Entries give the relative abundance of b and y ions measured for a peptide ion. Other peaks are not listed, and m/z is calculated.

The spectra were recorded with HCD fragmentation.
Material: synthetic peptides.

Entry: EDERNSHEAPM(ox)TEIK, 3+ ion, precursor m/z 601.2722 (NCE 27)
1. 147.113 ... 14 "y1+"
2. 260.197 ... 43 "y2+"
3. 367.691 ... 14 "y6++"
4. 434.681 ... 43 "b7++"
5. 499.202 ... 100 "b8++"
6. 534.721 ... 86 "b9++"
7. 734.375 ... 57 "y6+"
8. 771.810 ... 71 "b13++"
9. 805.412 ... 43 "y7+"
10. 828.352 ... 14 "b14++"
11. 934.455 ... 29 "y8+"

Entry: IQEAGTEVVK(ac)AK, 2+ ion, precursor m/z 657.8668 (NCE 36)
1. 147.113 ... 10 "y1+"
2. 218.150 ... 18 "y2+"
3. 242.150 ... 100 "b2+"
4. 371.193 ... 31 "b3+"
5. 388.255 ... 92 "y3+"
6. 442.230 ... 2 "b4+"
7. 487.324 ... 56 "y4+"
8. 586.392 ... 32 "y5+"
9. 715.435 ... 20 "y6+"
10. 816.483 ... 14 "y7+"
11. 828.410 ... 2 "b8+"
12. 873.504 ... 40 "y8+"
13. 927.478 ... 3 "b9+"
14. 944.541 ... 39 "y9+"
15. 1073.584 ... 52 "y10+"
16. 1201.642 ... 1 "y11+"

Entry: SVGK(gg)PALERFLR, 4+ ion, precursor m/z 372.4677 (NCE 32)
1. 175.119 ... 8 "y1+"
2. 187.108 ... 7 "b2+"
3. 296.190 ... 3 "y4++"
4. 334.535 ... 2 "y8+++"
5. 417.253 ... 6 "y6++"
6. 435.271 ... 2 "y3+"
7. 452.772 ... 12 "y7++"
8. 501.298 ... 100 "y8++"
9. 622.367 ... 3 "y9++"
10. 650.878 ... 1 "y10++"

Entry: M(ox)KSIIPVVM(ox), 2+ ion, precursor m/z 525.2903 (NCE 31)
1. 166.053 ... 100 "y1+"
2. 265.122 ... 76 "y2+"
3. 276.138 ... 8 "b2+"
4. 343.699 ... 12 "b6++"
5. 363.170 ... 4 "b3+"
6. 364.190 ... 1 "y3+"
7. 393.233 ... 2 "b7++"
8. 461.243 ... 51 "y4+"
9. 476.254 ... 10 "b4+"
10. 574.327 ... 3 "y5+"
11. 589.338 ... 30 "b5+"
12. 686.391 ... 2 "b6+"
13. 785.459 ... 39 "b7+"
14. 884.527 ... 22 "b8+"

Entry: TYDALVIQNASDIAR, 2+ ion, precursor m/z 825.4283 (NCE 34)
1. 175.119 ... 31 "y1+"
2. 246.156 ... 13 "y2+"
3. 265.118 ... 29 "b2+"
4. 359.240 ... 35 "y3+"
5. 380.145 ... 83 "b3+"
6. 451.182 ... 47 "b4+"
7. 474.267 ... 6 "y4+"
8. 561.299 ... 12 "y5+"
9. 564.266 ... 22 "b5+"
10. 632.336 ... 18 "y6+"
11. 663.335 ... 10 "b6+"
12. 746.379 ... 35 "y7+"
13. 874.438 ... 55 "y8+"
14. 987.522 ... 100 "y9+"
15. 1086.590 ... 53 "y10+"
16. 1089.557 ... 43 "b10+"
17. 1176.589 ... 8 "b11+"
18. 1199.674 ... 12 "y11+"
19. 1270.711 ... 3 "y12+"
20. 1385.738 ... 3 "y13+"